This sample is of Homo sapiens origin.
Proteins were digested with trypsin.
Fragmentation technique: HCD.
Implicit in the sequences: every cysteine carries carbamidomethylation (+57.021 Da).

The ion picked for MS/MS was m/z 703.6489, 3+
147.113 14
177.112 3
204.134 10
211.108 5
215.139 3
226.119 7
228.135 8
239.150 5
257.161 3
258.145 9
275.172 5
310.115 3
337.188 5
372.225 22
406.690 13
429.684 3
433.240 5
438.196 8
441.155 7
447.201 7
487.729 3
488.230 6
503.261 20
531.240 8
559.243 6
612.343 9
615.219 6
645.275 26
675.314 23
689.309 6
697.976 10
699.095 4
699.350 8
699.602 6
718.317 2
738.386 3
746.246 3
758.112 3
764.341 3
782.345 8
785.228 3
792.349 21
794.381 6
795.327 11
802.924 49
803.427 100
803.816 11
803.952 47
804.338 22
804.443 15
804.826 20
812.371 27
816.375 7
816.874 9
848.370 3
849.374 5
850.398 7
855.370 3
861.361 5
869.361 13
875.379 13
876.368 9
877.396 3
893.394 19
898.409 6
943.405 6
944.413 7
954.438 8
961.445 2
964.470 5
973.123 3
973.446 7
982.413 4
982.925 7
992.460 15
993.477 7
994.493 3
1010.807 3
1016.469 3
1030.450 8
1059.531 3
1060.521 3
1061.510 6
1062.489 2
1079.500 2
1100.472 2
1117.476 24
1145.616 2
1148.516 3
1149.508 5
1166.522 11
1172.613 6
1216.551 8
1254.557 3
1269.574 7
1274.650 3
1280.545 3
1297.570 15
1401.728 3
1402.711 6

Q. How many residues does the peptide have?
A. 18 amino acid residues.

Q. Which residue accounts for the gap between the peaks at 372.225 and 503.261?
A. The gap equals 131.036 and corresponds to methionine (M), which has a residue mass of 131.040.

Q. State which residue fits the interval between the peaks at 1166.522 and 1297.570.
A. The spacing comes out at 131.048. That corresponds to methionine (M), residue mass 131.040.

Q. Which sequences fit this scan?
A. [Carbamyl]-MREANFTVSSMHGDMPQK - confident

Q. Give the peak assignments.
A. {"y1": 147.11, "int(PQ)": 226.12, "y2-H2O": 257.16, "y2-NH3": 258.15, "y2": 275.17, "int(HGD)": 310.12, "y3": 372.23, "y7++": 406.69, "b7-H2O++": 438.20, "int(MHGD)": 441.16, "b7++": 447.20, "b8-H2O++": 487.73, "b8-NH3++": 488.23, "y4": 503.26, "b4": 531.24, "y10++": 559.24, "b5": 645.28, "y6": 675.31, "precursor-NH3+++": 697.98, "b6": 792.35, "b14-NH3++": 795.33, "y7": 812.37, "y15-H2O++": 816.38, "y15-NH3++": 816.87, "b15++": 869.36, "b7-H2O": 875.38, "b7-NH3": 876.37, "b7": 893.39, "y8": 943.41, "y8 13C": 944.41, "a8": 964.47, "b8": 992.46, "y9": 1030.45, "b9": 1079.50, "y10": 1117.48, "b10-H2O": 1148.52, "b10-NH3": 1149.51, "b10": 1166.52, "y11": 1216.55, "a11": 1269.57, "b11-NH3": 1280.55, "b11": 1297.57}

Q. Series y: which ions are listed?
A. y1, y2, y3, y4, y6, y7, y8, y9, y10 and y11.

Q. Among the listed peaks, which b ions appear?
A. b4, b5, b6, b7, b8, b9, b10, b11 and b15.

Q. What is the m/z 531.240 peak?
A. The peak at m/z 531.240 is the ion b4, which here means the first 4 residues (MREA), charge 1+.